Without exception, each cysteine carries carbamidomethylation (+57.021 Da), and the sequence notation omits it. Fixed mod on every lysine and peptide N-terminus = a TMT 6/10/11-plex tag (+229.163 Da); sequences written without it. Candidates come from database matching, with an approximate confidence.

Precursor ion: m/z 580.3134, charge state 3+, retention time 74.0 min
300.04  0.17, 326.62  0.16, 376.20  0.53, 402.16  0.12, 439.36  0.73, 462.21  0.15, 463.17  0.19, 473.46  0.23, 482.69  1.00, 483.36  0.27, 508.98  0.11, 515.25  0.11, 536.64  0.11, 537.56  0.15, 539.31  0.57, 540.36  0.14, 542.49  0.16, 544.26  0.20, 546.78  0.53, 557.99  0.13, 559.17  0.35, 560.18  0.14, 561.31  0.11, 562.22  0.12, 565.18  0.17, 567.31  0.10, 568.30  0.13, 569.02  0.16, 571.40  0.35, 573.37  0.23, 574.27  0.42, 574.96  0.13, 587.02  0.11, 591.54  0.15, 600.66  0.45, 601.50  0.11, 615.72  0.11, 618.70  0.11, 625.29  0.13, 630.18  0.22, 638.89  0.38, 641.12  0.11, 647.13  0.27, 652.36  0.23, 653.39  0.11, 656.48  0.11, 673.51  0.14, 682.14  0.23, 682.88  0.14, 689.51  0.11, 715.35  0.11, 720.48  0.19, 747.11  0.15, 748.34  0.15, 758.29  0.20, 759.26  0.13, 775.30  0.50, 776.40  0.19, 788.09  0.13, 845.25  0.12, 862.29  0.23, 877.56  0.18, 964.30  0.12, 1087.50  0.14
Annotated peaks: y(1) +K at 376.20, y(2) +Y at 539.31, y(3) +L at 652.36, b(4) at 715.35, b(7) +EDQ at 1087.50, b(7)(2+) at 544.26, b(8)(2+) +L at 600.66, y(2) 13C at 540.36, y(3) 13C at 653.39
Possible identities:
1. EQDIEDQLYK 98%
Elemental formula: C71[13C]8H125N15[15N]2O26; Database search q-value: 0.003; Taxon: Homo sapiens; Precursor neutral mass: 1737.918 Da; Residues the ladder does not order: E1-I4, E5-Q7

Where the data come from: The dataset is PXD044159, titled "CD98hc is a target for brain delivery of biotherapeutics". The sample was taken from Homo sapiens. enzyme=trypsin. Instrument: Orbitrap Fusion; fragmentation: CID. The fragment scans are low resolution (about ±0.5 m/z).